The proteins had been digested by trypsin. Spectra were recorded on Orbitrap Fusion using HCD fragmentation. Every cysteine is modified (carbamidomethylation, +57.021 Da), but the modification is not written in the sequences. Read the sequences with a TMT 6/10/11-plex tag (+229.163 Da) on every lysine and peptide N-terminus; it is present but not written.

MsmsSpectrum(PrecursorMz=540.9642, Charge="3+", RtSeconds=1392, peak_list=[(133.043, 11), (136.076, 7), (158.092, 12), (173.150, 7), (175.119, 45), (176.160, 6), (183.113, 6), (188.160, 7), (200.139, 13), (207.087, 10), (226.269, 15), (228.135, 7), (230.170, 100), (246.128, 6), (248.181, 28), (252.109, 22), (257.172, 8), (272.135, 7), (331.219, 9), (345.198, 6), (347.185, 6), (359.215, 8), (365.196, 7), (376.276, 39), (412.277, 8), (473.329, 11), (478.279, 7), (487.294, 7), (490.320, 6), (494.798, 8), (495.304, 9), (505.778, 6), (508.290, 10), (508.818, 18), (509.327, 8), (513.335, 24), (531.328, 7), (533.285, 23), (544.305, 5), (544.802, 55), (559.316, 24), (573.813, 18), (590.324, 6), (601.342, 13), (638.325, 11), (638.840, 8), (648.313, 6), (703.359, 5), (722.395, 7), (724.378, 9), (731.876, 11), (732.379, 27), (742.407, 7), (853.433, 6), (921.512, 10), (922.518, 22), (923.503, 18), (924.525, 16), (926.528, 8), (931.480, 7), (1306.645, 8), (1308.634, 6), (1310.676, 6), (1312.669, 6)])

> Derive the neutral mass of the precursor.
Mass (neutral) 1619.871 Da, computed as (m/z − 1.00728) × 3.

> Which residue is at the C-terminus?
Arginine (R).

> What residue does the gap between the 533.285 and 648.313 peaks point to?
A difference of 115.028 is observed; it matches aspartate (D), residue mass 115.027.

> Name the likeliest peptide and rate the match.
EKQEDIMNR (99%)

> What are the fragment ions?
{"y1-NH3+": 158.092, "y1+": 175.119, "cleaved tag": 230.170, "y2-NH3+": 272.135, "a1+": 331.219, "b1+": 359.215, "b4-H2O++": 478.279, "b4++": 487.294, "y4+": 533.285, "b5++": 544.802, "b6++": 601.342, "y5+": 648.313}

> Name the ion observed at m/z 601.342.
The ion observed at m/z 601.342 is b6++. It represents the first 6 residues (EKQEDI), charge 2+.

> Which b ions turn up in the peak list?
b1, b4, b5 and b6.